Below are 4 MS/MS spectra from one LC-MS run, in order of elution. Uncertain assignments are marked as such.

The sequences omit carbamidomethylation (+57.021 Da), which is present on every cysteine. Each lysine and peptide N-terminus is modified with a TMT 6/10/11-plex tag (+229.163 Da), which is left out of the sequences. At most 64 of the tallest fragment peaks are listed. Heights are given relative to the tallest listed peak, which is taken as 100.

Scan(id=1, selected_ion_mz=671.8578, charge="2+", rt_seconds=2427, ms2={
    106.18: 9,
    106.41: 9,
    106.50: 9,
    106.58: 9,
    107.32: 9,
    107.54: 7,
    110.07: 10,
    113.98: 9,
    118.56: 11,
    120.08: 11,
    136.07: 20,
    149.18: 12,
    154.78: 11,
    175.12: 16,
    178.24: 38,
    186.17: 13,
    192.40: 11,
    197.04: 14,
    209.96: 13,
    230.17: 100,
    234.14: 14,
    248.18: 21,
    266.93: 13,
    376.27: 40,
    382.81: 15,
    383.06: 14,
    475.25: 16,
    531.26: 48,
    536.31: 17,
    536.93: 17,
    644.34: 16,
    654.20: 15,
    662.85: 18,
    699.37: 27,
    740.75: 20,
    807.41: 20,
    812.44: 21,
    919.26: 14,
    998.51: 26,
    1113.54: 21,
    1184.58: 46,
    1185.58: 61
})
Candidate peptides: {"DGEIYCK": "very strong"}
Molecular formula: C53[13C]8H97N11[15N]2O18S
Labelled peaks:
m/z 136.07: Imm-Y
m/z 230.17: tag ion
m/z 376.27: y1
m/z 531.26: b3
m/z 536.31: y2
m/z 644.34: b4
m/z 662.85: precursor-H2O^2
m/z 699.37: y3
m/z 807.41: b5
m/z 812.44: y4
m/z 998.51: y6

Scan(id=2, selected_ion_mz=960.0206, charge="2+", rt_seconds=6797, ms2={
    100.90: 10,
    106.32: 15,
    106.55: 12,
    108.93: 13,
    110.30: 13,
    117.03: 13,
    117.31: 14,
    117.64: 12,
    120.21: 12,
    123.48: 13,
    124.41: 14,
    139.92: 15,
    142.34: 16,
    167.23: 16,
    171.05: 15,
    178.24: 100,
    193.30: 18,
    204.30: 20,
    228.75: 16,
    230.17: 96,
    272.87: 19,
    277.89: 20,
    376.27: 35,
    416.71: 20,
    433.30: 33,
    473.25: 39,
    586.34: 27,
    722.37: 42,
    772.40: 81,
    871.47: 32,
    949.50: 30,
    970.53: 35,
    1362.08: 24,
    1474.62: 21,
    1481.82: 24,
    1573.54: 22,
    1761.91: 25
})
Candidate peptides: unknown

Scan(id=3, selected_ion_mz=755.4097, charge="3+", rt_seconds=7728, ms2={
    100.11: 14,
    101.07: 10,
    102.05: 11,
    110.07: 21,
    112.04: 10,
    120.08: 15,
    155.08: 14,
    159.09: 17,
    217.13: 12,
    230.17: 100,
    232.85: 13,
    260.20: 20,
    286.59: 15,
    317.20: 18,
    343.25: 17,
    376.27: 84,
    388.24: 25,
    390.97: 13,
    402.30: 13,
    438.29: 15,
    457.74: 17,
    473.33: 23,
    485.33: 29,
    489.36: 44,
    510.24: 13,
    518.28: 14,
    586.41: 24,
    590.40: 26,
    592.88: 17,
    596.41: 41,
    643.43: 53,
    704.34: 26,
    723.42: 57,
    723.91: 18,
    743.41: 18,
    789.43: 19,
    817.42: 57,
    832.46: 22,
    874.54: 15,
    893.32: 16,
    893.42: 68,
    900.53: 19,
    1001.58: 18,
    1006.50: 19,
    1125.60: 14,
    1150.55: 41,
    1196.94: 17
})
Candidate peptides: {"GSSGEGLPFAEEGNLTIK": "strong"}
Molecular formula: C94[13C]8H164N22[15N]2O33
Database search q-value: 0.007
Labelled peaks:
m/z 102.05: Imm-E
m/z 120.08: Imm-F
m/z 230.17: tag ion
m/z 376.27: y1
m/z 489.36: y2
m/z 518.28: b4
m/z 590.40: y3
m/z 704.34: b6
m/z 789.43: a7
m/z 817.42: b7
m/z 874.54: y6

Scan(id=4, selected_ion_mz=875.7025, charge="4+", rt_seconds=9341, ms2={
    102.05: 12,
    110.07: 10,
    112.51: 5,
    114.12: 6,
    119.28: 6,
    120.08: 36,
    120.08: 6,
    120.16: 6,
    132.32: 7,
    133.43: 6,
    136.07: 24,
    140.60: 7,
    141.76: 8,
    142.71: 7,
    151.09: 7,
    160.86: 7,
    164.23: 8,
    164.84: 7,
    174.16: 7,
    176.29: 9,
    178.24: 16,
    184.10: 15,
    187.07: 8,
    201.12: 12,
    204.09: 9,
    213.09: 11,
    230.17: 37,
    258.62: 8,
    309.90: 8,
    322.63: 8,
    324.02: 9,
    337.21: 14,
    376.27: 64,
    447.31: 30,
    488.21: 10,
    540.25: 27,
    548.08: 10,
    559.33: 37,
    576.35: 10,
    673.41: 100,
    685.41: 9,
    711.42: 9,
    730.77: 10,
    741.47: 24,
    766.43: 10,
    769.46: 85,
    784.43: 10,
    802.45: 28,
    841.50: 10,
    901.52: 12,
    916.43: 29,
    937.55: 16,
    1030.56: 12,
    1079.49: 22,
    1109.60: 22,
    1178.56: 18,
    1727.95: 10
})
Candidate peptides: {"SLEPLPANGPDFGALGEEAEFVEVEPEAK": "strong"}
Molecular formula: C152[13C]8H245N33[15N]2O52
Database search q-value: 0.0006
Labelled peaks:
m/z 102.05: Imm-E
m/z 120.08: Imm-F
m/z 187.07: internal-GE
m/z 213.09: internal-PD
m/z 230.17: tag ion
m/z 337.21: y4^2
m/z 376.27: y1
m/z 447.31: y2
m/z 488.21: internal-PDFGA
m/z 559.33: b3
m/z 576.35: y3
m/z 673.41: y4
m/z 741.47: a5
m/z 769.46: b5
m/z 784.43: y5-H2O
m/z 802.45: y5
m/z 901.52: y6
m/z 937.55: b7
m/z 1030.56: y7

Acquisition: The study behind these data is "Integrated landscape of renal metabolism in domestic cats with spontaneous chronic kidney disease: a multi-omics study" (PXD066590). The biological source of the sample is Felis catus. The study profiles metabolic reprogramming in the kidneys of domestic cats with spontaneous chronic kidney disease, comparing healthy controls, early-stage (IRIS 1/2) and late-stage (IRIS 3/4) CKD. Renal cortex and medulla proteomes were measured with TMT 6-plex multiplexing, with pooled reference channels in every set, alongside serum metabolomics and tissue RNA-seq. Conditions of this sample: material: kidney cortex. Enzyme: trypsin. These spectra were measured on Orbitrap Fusion Lumos.